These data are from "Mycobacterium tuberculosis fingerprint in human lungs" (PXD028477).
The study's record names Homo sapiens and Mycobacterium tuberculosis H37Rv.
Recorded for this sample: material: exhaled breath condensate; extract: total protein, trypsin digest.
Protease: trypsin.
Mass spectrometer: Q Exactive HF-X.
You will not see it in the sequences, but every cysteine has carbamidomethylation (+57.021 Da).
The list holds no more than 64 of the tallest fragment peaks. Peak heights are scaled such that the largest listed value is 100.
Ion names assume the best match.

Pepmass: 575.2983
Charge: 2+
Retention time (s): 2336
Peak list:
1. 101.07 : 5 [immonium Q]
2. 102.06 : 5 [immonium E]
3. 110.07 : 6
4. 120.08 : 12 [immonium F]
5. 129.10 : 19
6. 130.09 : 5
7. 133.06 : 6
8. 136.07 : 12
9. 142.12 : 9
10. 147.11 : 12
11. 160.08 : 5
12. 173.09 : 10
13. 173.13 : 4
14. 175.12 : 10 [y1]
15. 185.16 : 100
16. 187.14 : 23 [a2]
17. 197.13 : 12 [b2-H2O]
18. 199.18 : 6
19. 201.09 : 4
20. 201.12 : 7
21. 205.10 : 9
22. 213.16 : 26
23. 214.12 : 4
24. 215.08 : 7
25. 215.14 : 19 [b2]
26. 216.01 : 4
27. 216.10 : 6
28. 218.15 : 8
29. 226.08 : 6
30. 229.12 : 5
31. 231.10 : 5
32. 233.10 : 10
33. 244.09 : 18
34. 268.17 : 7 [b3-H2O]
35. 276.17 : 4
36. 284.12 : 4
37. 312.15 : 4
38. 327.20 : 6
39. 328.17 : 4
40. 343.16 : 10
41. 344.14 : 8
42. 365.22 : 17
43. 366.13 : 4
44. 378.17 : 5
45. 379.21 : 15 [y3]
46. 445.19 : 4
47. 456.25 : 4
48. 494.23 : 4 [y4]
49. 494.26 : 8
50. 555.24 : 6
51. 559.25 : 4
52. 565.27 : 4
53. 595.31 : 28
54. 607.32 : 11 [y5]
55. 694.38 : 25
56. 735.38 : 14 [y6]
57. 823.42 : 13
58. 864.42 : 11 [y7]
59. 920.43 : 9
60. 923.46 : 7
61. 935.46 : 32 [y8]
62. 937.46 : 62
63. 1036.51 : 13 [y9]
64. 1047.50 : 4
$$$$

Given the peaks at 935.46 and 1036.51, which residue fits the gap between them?
Observed difference: 101.05. Matching residue: threonine (T). Residue mass: 101.05.

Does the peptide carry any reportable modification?
No modification to report.

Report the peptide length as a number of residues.
10 amino acid residues.

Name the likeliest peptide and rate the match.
{"LTAEQLDGFR": "firm, 99%"}

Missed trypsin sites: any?
None were missed.

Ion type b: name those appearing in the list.
b2.

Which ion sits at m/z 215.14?
The identity of the m/z 215.14 peak is b2: the first 2 residues (LT), charge 1+.

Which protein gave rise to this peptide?
Pyruvate dehydrogenase E1 component (aceE, P9WIS9, Mycobacterium tuberculosis), residues 185 to 194.